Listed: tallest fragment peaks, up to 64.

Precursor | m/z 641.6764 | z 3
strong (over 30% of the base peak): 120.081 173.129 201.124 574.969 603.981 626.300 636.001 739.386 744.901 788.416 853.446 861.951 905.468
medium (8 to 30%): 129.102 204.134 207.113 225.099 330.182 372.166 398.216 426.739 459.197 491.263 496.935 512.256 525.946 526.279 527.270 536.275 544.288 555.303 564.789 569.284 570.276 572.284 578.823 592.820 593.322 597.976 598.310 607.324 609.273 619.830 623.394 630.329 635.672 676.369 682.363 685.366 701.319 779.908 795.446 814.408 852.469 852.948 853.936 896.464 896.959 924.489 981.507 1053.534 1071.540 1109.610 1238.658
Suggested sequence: LSFSHIEKEILNNH[Carbamidomethyl]GK
Chance of being right: 75%
Not ruled out: none
Neutral mass: 1922.007 Da
Matched peaks:
120.081,Imm-F
129.102,y1-H2O
173.129,a2
201.124,b2
204.134,y2
225.099,internal SH
330.182,b3-H2O
372.166,internal FSH
398.216,y3
426.739,y7^2+
459.197,internal SFSH
491.263,y8^2+
512.256,y4
525.946,y13^3+
526.279,y13^3+ 13C
527.270,b9-H2O^2+
536.275,b9^2+
544.288,a5
555.303,y9^2+
572.284,b5
574.969,y14^3+
592.820,b10^2+
593.322,b10^2+ 13C
603.981,y15^3+
609.273,y5-NH3
619.830,y10^2+
626.300,y5
635.672,precursor-H2O^3+
636.001,precursor-NH3^3+
676.369,y11^2+
685.366,b6
739.386,y6
744.901,y12^2+
779.908,y13-NH3^2+
788.416,y13^2+
814.408,b7
852.469,y7
852.948,y14-H2O^2+
853.446,y14-NH3^2+
861.951,y14^2+
896.464,y15-H2O^2+
896.959,y15-NH3^2+
905.468,y15^2+
924.489,b8-H2O
981.507,y8
1053.534,b9-H2O
1071.540,b9
1109.610,y9
1238.658,y10

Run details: The sample material stems from Homo sapiens. Sample conditions: strain: HEK293A; material: cell lysate immunoprecipitate; extract: S-protein agarose pull-down, SDS-PAGE gel slices, trypsin digest. Proteolysis: trypsin. Peptides were fragmented with HCD and the spectra were recorded on LTQ Orbitrap Elite.